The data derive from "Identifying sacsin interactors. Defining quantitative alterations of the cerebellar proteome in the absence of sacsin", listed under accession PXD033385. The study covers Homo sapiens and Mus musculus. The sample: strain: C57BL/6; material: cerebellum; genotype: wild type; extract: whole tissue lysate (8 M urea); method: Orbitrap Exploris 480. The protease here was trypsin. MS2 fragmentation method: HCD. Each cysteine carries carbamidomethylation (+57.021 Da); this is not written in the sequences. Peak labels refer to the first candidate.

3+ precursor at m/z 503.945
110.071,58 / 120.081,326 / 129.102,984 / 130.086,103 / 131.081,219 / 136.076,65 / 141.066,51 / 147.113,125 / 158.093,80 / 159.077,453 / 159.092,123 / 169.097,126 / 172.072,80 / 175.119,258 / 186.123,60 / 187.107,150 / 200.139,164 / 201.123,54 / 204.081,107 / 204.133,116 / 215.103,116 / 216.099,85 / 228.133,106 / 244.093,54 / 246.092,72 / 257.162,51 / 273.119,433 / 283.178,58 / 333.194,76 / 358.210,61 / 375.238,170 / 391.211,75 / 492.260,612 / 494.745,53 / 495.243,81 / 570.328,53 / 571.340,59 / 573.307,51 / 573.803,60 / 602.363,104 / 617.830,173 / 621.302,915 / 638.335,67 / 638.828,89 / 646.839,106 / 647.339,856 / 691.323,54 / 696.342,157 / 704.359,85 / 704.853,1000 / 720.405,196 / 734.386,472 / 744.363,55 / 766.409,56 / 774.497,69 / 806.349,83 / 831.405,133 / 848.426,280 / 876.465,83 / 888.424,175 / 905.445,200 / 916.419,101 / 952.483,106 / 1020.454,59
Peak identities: y1+ +K 147.11, y2++ +N 131.08, y6+ 766.41, y7+ +W 952.48, y10++ +PGK 617.83, y1-H2O+ 129.10, y1-NH3+ 130.09, immonium F 120.08, immonium Y 136.08, immonium W 159.09
Top candidate: FKPGKWTIQYNK
P(correct): 90%
Monoisotopic mass: 1508.8140 Da
Cleavages seen: 5 of 11
Protein's organism: Mus musculus
Precursor neutral mass: 1508.813 Da